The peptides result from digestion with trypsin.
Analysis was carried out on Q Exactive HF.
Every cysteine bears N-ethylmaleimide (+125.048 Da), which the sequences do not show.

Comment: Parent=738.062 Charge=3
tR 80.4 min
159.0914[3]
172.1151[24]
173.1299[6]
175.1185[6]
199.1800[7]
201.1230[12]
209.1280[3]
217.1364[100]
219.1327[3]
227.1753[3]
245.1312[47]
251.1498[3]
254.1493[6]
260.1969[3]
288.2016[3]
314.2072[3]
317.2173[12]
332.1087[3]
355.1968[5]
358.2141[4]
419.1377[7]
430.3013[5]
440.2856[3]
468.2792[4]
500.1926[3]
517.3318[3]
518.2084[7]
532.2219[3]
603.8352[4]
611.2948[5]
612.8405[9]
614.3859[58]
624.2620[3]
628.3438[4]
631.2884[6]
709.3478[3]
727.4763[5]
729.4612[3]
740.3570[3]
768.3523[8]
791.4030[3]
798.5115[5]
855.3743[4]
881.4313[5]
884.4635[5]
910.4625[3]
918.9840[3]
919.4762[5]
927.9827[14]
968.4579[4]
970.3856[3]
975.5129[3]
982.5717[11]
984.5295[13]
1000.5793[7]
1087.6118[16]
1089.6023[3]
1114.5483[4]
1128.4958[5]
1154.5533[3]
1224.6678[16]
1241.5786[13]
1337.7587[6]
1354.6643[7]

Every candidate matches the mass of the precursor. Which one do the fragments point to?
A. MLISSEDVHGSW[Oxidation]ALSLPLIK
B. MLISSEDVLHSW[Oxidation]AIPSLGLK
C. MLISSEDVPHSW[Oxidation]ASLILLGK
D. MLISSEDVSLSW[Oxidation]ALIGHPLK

B, that is, MLISSEDVLHSW[Oxidation]AIPSLGLK. Matched fragment ions of the b and y series: 7 for A, 17 for B, 8 for C and 7 for D.

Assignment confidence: 0.90
Fragment ions:
y2: 260.1969
y3: 317.2173
y4: 430.3013
y5: 517.3318
y6: 614.3859
y7: 727.4763
y8: 798.5115
y9: 1000.5793
y10: 1087.6118
y11: 1224.6678
y11^2+: 612.8405
y12: 1337.7587
y16^2+: 884.4635
y17^2+: 927.9827
y18^2+: 984.5295
b2: 245.1312
b3: 358.2141
y9-H2O: 982.5717
y11-H2O^2+: 603.8352
y17-H2O^2+: 918.9840
y17-NH3^2+: 919.4762
y18-H2O^2+: 975.5129
a2: 217.1364
int. IS-CO: 173.1299
int. LI-CO: 199.1800
int. IS: 201.1230
int. LI: 227.1753
int. LH: 251.1498
int. LIS: 314.2072
int. SED: 332.1087
int. PSLG: 355.1968
int. SSED: 419.1377
int. PSLGL: 468.2792
Imm-W: 159.0914